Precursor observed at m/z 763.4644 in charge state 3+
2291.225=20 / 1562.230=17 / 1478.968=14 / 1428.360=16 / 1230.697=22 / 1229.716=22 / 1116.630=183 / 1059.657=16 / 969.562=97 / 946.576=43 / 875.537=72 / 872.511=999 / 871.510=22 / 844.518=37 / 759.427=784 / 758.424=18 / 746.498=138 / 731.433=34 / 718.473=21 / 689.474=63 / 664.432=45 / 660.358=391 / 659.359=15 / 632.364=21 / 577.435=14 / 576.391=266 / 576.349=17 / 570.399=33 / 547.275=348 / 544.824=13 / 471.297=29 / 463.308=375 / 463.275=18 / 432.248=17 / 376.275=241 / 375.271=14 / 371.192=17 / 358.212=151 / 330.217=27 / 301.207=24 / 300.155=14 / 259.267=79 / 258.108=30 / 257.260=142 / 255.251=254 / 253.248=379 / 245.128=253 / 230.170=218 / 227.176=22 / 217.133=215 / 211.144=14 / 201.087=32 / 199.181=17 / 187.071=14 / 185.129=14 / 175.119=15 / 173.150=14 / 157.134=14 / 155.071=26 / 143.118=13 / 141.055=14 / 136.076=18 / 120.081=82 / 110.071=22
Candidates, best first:
  [TMT6plex]-AMDIVLPFLLAEGILSK[TMT6plex] 0.99
Mods: a TMT 6/10/11-plex tag on the N-terminus and a TMT 6/10/11-plex tag on K17
Elemental formula: C102[13C]8H184N20[15N]2O27S
Theoretical neutral mass: 2287.3631 Da
Cleavages seen: 16 of 16
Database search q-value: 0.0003
Protein: ARM repeat superfamily protein (KIW84_020607, A0A9D4Y5J2)
Stretches of unproven order: none
Identified fragments: 120.081 immonium F; 157.134 int(LA-CO); 185.129 int(LA); 187.071 int(EG); 199.181 int(LL-CO); 201.087 int(AE); 211.144 int(LP); 217.133 int(PF-CO); 227.176 int(LL); 230.170 cleaved tag; 245.128 int(PF); 258.108 int(AEG); 300.155 int(EGI); 301.207 b(1); 358.212 int(LPF); 371.192 int(LAEG); 376.275 y(1); 432.248 b(2); 463.308 y(2); 471.297 int(LPFL); 547.275 b(3); 576.391 y(3); 632.364 a(4); 660.358 b(4); 689.474 y(4); 731.433 a(5); 746.498 y(5); 759.427 b(5); 844.518 a(6); 872.511 b(6); 875.537 y(6); 946.576 y(7); 969.562 b(7); 1059.657 y(8); 1116.630 b(8); 1229.716 b(9)

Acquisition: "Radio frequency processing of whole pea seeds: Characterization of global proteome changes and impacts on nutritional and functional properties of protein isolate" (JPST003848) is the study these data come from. Material from Lathyrus oleraceus subsp. oleraceus was analysed. Experimental condition: material: seed protein isolate. Proteolysis was carried out with trypsin. Instrument: Q Exactive.